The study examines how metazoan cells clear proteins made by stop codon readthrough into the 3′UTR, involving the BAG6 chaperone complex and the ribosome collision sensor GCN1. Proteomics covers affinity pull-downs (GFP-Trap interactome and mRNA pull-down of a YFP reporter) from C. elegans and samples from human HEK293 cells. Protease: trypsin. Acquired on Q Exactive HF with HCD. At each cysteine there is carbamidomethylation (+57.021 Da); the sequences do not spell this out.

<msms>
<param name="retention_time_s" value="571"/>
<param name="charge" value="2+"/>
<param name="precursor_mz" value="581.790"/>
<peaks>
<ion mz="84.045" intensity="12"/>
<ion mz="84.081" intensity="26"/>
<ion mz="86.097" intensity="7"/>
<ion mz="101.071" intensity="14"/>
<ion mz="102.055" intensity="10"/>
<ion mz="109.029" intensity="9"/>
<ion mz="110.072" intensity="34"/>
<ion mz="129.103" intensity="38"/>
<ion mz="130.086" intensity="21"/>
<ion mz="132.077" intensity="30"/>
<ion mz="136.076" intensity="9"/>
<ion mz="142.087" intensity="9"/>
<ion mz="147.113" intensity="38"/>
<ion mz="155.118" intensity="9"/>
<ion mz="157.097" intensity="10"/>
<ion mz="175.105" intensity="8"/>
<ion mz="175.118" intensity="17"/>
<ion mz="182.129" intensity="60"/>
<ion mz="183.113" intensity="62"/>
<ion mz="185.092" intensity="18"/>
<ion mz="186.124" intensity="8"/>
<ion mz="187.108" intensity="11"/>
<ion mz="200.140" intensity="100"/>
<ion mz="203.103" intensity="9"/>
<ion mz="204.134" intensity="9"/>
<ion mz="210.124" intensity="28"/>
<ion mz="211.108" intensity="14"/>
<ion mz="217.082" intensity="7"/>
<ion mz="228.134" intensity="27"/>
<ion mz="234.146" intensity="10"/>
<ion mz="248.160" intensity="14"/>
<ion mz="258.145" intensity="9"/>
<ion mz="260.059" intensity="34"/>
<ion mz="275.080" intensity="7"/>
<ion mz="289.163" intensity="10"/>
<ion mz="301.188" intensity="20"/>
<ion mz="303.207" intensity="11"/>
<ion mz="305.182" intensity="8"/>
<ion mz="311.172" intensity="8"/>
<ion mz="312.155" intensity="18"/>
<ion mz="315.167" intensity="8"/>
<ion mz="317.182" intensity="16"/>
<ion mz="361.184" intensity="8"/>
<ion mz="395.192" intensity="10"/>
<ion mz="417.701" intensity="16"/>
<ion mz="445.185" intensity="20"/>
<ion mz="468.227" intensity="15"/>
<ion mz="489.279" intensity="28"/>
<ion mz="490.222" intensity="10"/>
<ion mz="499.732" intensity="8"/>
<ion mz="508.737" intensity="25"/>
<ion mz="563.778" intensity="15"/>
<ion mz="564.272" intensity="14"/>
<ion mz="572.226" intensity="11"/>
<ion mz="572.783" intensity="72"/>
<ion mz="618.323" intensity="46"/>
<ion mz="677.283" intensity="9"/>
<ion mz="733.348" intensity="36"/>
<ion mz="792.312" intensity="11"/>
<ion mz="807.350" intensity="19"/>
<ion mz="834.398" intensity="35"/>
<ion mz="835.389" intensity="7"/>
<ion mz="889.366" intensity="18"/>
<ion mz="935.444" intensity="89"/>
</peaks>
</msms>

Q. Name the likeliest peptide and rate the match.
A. QVTTDEGERK [high, 99%]

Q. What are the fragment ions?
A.
mz,ion
147.113,y1
489.279,y4
618.323,y5
733.348,y6
834.398,y7
417.701,y7 2+
935.444,y8
468.227,y8 2+
228.134,b2
508.737,b9 2+
129.103,y1-H2O
130.086,y1-NH3
210.124,b2-H2O
211.108,b2-NH3
311.172,b3-H2O
312.155,b3-NH3
499.732,b9-H2O 2+
101.071,a1
200.140,a2
301.188,a3
572.783,precursor-H2O 2+
185.092,int TT-H2O
203.103,int TT
217.082,int TD
84.045,imm E-H2O
84.081,imm K-NH3
102.055,imm E

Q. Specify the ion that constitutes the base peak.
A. The peak at m/z 200.140 is a2: the first 2 residues (QV), charge 1+, minus CO.

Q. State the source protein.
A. Ras-related protein rab-6.2 (rab-6.2, Q22782, Caenorhabditis elegans), residues 132 to 141.

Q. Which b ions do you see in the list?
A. b2 and b9.

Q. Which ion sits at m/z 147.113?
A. m/z 147.113 represents y1, namely the last residue (K), charge 1+.